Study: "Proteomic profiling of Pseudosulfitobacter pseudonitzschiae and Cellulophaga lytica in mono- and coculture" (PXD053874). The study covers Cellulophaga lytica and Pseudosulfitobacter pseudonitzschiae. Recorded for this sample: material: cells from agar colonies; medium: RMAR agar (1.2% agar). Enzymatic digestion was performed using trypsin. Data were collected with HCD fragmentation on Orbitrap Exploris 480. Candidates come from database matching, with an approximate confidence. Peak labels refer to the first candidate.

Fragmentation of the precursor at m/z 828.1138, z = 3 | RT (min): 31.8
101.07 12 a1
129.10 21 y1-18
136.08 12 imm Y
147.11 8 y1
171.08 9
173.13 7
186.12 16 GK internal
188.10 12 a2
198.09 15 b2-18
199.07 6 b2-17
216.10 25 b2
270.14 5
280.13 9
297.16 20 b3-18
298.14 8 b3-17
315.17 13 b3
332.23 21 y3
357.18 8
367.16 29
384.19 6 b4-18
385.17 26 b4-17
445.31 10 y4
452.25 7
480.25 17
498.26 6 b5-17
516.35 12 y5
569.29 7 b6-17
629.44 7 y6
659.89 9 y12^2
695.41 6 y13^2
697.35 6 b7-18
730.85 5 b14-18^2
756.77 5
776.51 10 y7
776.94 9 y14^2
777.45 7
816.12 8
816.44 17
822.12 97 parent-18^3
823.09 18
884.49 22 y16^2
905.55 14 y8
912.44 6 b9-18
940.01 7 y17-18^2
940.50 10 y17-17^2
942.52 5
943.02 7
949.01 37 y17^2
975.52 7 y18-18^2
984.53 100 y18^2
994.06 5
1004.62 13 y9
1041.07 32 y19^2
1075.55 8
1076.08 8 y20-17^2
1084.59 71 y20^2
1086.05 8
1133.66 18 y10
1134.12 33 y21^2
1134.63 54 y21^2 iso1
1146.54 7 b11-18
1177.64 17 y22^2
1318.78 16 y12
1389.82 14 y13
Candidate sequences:
#1 QSVSLAENTYAGKEVEFLAIGKK, probability 99%
Chemical formula: C111H180N28O36; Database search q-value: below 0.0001; Organism: Cellulophaga lytica; Order taken from the database: N8-T9, G12-K13, G21-K22